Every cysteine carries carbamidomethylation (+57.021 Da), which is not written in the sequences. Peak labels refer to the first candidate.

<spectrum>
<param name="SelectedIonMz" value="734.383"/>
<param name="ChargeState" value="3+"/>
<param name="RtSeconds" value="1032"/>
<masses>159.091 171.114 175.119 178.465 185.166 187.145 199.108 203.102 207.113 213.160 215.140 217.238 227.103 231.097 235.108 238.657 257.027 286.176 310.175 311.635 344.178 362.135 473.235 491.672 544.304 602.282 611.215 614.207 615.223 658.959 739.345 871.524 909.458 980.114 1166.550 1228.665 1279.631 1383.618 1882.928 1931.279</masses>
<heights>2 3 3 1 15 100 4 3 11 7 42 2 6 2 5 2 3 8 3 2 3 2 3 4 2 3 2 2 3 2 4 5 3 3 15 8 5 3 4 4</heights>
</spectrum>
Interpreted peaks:
310.18,y2 +YK
473.24,y3 +Y
602.28,y4 +E
739.35,y5 +H
909.46,y7 +GI
1166.55,y9 +EQ
1279.63,y10 +I
215.14,b2 +TL
286.18,b3 +A
187.15,a2
171.11,int GI
207.11,int AY-CO
235.11,int AY
Hits: {"TLAYMTKIIEQGIHEYYK": "35%", "TLAYMTKLLEQGIHEYYK": "30%", "TLAYMTKILEQGIHEYYK": "30%"}
The I/L forms fit the peaks equally well.
Observed mass: 2200.127 Da

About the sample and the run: Conditions of this sample: organism: Helicobacter pylori. Proteins were cut into peptides with trypsin.